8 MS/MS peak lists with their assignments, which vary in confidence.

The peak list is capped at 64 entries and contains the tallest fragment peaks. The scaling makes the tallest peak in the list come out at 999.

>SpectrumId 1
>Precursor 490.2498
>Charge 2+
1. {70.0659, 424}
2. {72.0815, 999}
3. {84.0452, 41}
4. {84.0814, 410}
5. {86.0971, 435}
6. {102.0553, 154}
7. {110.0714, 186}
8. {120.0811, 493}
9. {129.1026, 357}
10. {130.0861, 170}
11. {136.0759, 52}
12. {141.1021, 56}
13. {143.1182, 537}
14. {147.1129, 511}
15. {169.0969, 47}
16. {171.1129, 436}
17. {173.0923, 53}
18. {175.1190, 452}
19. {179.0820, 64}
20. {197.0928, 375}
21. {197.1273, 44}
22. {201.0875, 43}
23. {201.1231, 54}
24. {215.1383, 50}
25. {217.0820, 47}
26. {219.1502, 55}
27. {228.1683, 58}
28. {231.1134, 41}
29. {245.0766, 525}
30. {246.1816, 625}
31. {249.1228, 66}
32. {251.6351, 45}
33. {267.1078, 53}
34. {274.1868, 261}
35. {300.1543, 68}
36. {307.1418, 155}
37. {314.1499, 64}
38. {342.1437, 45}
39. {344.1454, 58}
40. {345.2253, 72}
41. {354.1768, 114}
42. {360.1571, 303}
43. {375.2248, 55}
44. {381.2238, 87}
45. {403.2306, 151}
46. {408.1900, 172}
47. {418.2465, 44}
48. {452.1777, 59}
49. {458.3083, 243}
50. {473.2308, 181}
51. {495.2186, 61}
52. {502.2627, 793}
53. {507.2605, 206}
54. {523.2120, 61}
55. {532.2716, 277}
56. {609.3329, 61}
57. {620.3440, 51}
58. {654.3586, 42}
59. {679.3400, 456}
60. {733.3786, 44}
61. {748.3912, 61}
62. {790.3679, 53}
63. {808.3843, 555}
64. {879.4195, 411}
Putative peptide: VAEFEEVR selected as M+1 (prob. 99%)
Assigned peaks: immonium V (72.0815); immonium E-18 (84.0452); immonium E (102.0553); immonium F (120.0811); a2 (143.1182); b2 (171.1129); y1 (175.1190); y2 (274.1868); b3 (300.1543); y3 (403.2306); y4 (532.2716); y5 (679.3400); y6-18 (790.3679); y6 (808.3843); y7 (879.4195)

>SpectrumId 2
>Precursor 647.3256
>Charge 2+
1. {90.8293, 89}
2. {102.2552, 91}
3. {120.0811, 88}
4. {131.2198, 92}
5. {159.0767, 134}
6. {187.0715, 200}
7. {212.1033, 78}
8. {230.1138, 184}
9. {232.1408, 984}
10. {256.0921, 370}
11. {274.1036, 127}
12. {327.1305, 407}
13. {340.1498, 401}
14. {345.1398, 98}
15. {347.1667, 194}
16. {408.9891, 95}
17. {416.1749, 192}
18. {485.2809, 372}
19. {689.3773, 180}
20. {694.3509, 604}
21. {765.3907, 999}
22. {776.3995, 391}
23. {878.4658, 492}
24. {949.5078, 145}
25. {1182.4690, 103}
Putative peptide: DASAALASFIN[Deamidated]GR (prob. 99%)
Assigned peaks: immonium F (120.0811); a2 (159.0767); b2 (187.0715); int(ASA-18) (212.1033); int(ASA) (230.1138); y2 (232.1408); b3-18 (256.0921); b3 (274.1036); b4-18 (327.1305); b4 (345.1398); y3 (347.1667); b5 (416.1749); y6 (694.3509); y7 (765.3907); y8 (878.4658); y9 (949.5078)

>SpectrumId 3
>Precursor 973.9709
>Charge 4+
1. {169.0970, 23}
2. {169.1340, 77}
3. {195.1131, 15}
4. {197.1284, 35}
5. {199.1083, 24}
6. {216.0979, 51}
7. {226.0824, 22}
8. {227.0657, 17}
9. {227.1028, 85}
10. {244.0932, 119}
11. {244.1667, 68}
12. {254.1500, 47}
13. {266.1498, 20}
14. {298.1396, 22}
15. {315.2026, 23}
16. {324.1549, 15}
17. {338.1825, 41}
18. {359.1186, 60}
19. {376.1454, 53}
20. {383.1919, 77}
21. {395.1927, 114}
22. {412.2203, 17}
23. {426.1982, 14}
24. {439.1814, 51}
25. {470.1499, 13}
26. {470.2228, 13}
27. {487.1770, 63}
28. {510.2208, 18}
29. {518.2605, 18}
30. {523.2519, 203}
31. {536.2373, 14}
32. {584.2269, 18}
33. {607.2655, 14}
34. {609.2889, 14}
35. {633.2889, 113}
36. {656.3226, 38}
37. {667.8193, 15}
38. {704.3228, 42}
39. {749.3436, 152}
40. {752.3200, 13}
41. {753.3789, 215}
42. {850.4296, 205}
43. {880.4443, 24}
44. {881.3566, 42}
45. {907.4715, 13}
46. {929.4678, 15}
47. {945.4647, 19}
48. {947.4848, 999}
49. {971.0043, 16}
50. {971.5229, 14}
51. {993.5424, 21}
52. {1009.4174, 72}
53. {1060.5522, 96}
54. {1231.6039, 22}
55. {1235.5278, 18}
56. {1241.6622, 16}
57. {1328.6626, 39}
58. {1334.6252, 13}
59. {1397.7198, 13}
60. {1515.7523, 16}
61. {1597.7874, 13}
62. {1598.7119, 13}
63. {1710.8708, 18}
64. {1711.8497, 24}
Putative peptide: NEDQPPAEQPEPVGESTFSSPASISHLIPPPPEDAPK selected as M+1 (prob. 90%)
Assigned peaks: int(PA) (169.0970); int(PV-28) (169.1340); int(PP) (195.1131); int(PV) (197.1284); int(PE-28) (199.1083); a2 (216.0979); b2-18 (226.0824); b2-17 (227.0657); int(PE) (227.1028); b2 (244.0932); y2 (244.1667); int(PVG) (254.1500); int(PPA) (266.1498); int(PAE) (298.1396); y3 (315.2026); int(PEP) (324.1549); int(ISH) (338.1825); b3 (359.1186); int(EPVG) (383.1919); int(PPAE) (395.1927); y4-18 (412.2203); int(PAEQ) (426.1982); int(PPED) (439.1814); b4-17 (470.1499); int(PVGES) (470.2228); b4 (487.1770); int(PPEDA) (510.2208); int(PPPPE) (518.2605); int(PPAEQ) (523.2519); int(PPPED) (536.2373); b5 (584.2269); int(PEPVGE) (609.2889); int(PPPPED) (633.2889); y6 (656.3226); b7 (752.3200); y7 (753.3789); y8 (850.4296); b8 (881.3566); y27(3+) (929.4678); y9 (947.4848); b9 (1009.4174); y10 (1060.5522); b11 (1235.5278); y13 (1397.7198); y31-17(2+) (1597.7874)

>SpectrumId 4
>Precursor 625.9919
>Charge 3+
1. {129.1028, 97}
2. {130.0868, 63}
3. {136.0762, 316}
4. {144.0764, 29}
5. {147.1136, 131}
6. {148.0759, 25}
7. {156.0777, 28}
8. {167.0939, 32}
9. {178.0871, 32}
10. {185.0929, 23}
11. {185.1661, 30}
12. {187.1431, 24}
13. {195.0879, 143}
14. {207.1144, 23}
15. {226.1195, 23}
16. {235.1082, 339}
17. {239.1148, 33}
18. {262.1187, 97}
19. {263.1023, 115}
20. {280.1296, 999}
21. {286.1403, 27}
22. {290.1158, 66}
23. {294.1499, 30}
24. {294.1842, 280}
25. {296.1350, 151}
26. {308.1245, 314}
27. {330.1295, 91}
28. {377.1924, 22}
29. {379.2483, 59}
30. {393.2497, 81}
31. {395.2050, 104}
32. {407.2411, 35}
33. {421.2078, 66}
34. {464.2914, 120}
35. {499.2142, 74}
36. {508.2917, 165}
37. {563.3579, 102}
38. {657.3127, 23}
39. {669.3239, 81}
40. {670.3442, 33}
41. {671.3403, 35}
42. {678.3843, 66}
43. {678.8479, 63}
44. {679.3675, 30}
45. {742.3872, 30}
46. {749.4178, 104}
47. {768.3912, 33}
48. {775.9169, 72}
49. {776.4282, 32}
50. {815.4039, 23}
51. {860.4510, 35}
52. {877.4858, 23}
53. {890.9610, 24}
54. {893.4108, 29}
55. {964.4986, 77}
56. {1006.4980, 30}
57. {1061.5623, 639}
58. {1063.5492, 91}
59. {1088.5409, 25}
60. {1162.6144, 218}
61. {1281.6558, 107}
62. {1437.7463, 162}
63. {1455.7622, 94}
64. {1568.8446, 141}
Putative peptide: [Carbamidomethyl]-SYIVGHTPSQADVAVFK (prob. 70%); alternatively anything else (prob. 30%)
Assigned peaks: y1-18 (129.1028); y1-17 (130.0868); immonium Y (136.0762); y1 (147.1136); int(GH-28) (167.0939); int(PS) (185.0929); int(GH) (195.0879); int(HT) (239.1148); a2 (280.1296); int(TPS) (286.1403); b2-18 (290.1158); y2 (294.1842); int(GHT) (296.1350); b2 (308.1245); y3 (393.2497); int(VGHT) (395.2050); int(IVGH) (407.2411); b3 (421.2078); y4 (464.2914); int(PSQAD) (499.2142); y5 (563.3579); b12(2+) (657.3127); y13-17(2+) (670.3442); y6 (678.3843); y13(2+) (678.8479); y7 (749.4178); y15-18(2+) (775.9169); b7 (815.4039); y8-17 (860.4510); y8 (877.4858); y9 (964.4986); y10 (1061.5623); y11 (1162.6144); y12-18 (1281.6558); y14-18 (1437.7463); y14 (1455.7622); y15 (1568.8446)

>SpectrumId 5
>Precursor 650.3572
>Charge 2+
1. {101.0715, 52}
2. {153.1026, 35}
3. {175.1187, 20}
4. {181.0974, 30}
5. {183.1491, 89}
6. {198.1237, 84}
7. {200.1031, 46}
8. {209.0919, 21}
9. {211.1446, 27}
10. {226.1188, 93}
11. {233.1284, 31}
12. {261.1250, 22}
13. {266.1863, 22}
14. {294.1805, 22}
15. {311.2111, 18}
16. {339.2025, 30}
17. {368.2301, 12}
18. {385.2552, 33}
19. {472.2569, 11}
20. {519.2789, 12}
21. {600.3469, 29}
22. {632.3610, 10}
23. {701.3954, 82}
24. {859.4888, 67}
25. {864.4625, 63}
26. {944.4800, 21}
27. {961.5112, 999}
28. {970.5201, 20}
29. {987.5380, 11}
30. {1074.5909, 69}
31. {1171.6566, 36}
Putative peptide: [Carbamidomethyl]-APIPYTSQPLR (prob. 85%); alternatively anything else (prob. 15%)
Assigned peaks: a1 (101.0715); y1 (175.1187); int(PI-28) (183.1491); a2 (198.1237); int(PI) (211.1446); b2 (226.1188); int(PY-28) (233.1284); int(PY) (261.1250); a3 (311.2111); b3 (339.2025); y3-17 (368.2301); y3 (385.2552); y8-18(2+) (472.2569); y5 (600.3469); y6 (701.3954); y7 (864.4625); y8-17 (944.4800); y8 (961.5112); y9 (1074.5909); y10 (1171.6566)

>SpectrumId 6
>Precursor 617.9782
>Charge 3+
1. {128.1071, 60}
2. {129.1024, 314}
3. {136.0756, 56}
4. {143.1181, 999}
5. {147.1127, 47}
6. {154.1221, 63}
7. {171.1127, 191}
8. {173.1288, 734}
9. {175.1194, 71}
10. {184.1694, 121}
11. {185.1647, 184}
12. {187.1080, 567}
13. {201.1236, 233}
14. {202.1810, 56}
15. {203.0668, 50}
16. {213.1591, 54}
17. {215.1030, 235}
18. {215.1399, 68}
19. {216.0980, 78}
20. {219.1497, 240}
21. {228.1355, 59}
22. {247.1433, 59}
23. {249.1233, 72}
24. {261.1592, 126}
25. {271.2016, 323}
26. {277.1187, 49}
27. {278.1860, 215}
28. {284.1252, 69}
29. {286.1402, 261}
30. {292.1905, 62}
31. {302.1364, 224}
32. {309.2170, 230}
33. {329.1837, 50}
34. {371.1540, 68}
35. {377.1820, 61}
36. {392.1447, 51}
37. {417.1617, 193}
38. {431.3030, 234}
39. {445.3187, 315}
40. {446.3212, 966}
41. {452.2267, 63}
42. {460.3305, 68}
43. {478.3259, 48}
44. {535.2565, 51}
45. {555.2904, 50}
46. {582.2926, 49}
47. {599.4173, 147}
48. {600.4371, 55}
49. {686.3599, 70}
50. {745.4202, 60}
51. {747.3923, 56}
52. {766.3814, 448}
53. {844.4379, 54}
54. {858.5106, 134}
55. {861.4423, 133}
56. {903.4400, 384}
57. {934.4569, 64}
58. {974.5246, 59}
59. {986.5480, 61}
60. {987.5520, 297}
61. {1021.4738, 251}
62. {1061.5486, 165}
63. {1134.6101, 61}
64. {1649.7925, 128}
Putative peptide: TVELDEFLHGAATQYR selected as M+2 (prob. 60%); alternatively anything else (prob. 40%)
Assigned peaks: immonium Y (136.0756); a2 (173.1288); y1 (175.1194); b2 (201.1236); y8(2+) (452.2267); y10(2+) (582.2926); y7 (766.3814); y8 (903.4400); y14 (1649.7925)

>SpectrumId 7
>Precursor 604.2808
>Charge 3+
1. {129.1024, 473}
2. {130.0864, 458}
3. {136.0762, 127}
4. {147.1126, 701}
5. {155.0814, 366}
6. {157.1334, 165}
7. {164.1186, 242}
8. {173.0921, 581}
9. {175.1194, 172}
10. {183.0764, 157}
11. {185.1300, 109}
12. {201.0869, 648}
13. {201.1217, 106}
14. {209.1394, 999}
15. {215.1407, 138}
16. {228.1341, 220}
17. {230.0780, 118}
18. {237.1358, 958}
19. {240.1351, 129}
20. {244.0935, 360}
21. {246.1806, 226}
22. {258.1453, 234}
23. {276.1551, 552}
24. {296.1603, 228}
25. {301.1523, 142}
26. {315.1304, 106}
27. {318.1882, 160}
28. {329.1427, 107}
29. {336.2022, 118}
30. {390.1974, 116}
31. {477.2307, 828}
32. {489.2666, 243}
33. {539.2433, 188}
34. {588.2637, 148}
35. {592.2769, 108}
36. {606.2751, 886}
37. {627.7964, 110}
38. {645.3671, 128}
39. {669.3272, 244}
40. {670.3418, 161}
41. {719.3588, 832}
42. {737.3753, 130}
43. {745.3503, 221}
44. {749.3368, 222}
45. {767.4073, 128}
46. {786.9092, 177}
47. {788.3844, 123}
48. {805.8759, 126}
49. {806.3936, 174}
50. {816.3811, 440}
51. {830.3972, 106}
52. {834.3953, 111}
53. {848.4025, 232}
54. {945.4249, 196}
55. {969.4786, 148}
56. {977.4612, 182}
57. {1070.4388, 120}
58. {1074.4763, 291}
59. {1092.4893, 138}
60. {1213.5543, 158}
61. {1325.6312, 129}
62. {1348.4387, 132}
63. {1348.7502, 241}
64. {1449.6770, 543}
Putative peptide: unknown

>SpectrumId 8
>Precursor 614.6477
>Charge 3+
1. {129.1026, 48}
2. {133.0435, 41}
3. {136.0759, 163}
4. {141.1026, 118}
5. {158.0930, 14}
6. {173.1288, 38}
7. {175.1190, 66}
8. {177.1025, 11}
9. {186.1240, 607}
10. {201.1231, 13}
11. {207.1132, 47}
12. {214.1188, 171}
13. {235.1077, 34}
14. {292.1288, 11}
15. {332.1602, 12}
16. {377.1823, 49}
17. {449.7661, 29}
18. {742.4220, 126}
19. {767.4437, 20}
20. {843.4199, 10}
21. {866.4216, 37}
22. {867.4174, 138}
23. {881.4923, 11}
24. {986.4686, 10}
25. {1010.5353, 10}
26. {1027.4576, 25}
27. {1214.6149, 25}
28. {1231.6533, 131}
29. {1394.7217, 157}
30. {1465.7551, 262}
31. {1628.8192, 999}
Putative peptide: no confident match

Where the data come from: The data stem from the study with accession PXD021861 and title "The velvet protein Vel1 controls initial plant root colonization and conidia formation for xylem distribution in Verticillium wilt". Species of origin: Verticillium dahliae JR2. Mycelium grown 72 h in potato dextrose medium; lysate GFP-Trap pull-down, glycine elution, chloroform-methanol precipitation, RapiGest, trypsin digestion, StageTip cleanup; nanoLC on PepMap C18 50 cm column, Q Exactive HF, HCD, label-free quantification. Enzyme used for proteolysis: trypsin. Recorded on Q Exactive HF. Where isotope peaks gave a fragment's charge, it was converted to its singly charged m/z.